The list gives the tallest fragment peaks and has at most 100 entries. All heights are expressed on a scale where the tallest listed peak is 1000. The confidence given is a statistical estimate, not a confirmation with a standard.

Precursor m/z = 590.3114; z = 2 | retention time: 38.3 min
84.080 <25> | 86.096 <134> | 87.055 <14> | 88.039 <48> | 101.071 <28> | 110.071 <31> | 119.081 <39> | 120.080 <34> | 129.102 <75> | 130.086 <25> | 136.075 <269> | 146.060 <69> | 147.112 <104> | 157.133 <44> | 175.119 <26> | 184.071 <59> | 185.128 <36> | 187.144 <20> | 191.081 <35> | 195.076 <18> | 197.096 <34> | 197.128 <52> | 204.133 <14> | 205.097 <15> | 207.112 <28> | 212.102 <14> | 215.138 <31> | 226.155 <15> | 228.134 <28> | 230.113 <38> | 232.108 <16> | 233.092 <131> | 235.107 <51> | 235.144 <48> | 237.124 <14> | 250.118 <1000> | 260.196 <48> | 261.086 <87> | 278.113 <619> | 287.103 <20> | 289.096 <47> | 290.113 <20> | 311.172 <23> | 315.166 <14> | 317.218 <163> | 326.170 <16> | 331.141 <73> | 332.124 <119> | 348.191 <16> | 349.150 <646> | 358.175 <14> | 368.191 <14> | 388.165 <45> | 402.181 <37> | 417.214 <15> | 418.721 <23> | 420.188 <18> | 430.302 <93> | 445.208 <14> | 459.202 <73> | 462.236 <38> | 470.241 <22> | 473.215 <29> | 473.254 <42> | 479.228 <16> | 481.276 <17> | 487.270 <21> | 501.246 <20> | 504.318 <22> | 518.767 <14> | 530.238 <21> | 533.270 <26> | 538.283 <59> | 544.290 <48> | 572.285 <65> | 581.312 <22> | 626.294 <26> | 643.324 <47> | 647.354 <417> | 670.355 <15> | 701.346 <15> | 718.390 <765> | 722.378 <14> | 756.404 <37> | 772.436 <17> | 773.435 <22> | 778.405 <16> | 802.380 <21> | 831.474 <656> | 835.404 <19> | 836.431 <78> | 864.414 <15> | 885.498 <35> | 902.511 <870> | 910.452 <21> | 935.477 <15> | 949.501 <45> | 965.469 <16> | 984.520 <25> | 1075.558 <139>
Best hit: NYALAGC(cam)IGIK (99%)
Molecular formula: C52H86N14O15S
Calculated monoisotopic mass: 1178.6118 Da
Precursor error: -3.0 ppm
Explained intensity: 76%
Bond coverage: 8 of 10
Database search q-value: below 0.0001
Measured neutral mass: 1178.608 Da
Annotated peaks: 84.080 -> K-17 immonium, 86.096 -> L/I immonium, 87.055 -> a1, 129.102 -> y1-18, 130.086 -> y1-17, 136.075 -> Y immonium, 147.112 -> y1, 157.133 -> internal AL-28, 185.128 -> internal AL, 207.112 -> internal YA-28, 235.107 -> internal YA, 250.118 -> a2, 260.196 -> y2, 261.086 -> b2-17, 278.113 -> b2, 289.096 -> internal AGC(cam), 317.218 -> y3, 331.141 -> b3-18, 332.124 -> b3-17, 348.191 -> internal YAL, 349.150 -> b3, 388.165 -> internal GC(cam)IG, 402.181 -> internal LAGC(cam), 430.302 -> y4, 445.208 -> b4-17, 462.236 -> b4, 533.270 -> b5, 572.285 -> b6-18, 581.312 -> precursor-18(2+), 647.354 -> y6, 718.390 -> y7, 831.474 -> y8, 902.511 -> y9

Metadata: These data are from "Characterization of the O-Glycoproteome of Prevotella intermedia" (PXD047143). Taxon: Prevotella intermedia ATCC 25611 = DSM 20706. Experimental condition: strain: ATCC 25611. Digestion of the proteins employed trypsin. The spectra were recorded on Orbitrap Fusion Lumos.